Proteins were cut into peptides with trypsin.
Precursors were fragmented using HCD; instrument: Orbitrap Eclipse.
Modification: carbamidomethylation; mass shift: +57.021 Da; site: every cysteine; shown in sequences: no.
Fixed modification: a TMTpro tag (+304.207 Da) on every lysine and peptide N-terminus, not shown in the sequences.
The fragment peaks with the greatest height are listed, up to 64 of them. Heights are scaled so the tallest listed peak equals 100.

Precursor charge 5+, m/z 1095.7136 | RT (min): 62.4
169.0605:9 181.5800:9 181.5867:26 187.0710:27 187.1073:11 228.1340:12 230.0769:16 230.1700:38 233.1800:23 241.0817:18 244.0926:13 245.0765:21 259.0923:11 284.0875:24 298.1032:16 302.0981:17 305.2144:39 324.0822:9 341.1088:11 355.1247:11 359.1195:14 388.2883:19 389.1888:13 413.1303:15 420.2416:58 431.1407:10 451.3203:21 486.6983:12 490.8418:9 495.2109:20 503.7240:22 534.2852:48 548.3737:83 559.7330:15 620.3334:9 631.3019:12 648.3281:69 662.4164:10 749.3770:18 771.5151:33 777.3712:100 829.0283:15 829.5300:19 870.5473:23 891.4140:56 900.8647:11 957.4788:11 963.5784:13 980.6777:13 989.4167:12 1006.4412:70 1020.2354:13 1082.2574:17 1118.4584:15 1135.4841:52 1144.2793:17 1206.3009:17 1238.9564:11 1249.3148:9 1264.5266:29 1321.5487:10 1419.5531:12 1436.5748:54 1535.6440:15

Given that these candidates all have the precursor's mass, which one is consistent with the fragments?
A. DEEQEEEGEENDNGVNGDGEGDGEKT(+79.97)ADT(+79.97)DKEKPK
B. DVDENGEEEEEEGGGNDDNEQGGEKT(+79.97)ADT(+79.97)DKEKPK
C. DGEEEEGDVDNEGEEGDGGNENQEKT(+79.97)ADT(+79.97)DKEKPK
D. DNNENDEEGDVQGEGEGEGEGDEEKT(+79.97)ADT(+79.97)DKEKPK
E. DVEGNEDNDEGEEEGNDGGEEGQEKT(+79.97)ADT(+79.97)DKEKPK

DNNENDEEGDVQGEGEGEGEGDEEKT(+79.97)ADT(+79.97)DKEKPK, choice D.

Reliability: near certain, 99%
Labelled peaks: {"169.0605": "internal-EG-H2O", "187.0710": "internal-EG", "228.1340": "internal-VQ", "230.0769": "internal-ND", "241.0817": "internal-EE-H2O", "244.0926": "internal-NE", "245.0765": "internal-DE", "259.0923": "internal-EE", "284.0875": "internal-EGD-H2O", "302.0981": "internal-EGD", "305.2144": "whole tag", "341.1088": "internal-END-H2O", "359.1195": "internal-END", "420.2416": "b1+", "431.1407": "internal-DEEG", "451.3203": "y1+", "490.8418": "y3++", "534.2852": "b2+", "548.3737": "y2+", "620.3334": "a3+", "631.3019": "b3-NH3+", "648.3281": "b3+", "749.3770": "a4+", "771.5151": "y5++", "777.3712": "b4+", "829.0283": "y6++", "829.5300": "y6++ iso1", "870.5473": "y7-H3PO4++", "891.4140": "b5+", "963.5784": "y9-H3PO4++", "980.6777": "y3+", "989.4167": "b6-NH3+", "1006.4412": "b6+", "1118.4584": "b7-NH3+", "1135.4841": "b7+", "1264.5266": "b8+", "1321.5487": "b9+", "1419.5531": "b10-NH3+", "1436.5748": "b10+", "1535.6440": "b11+"}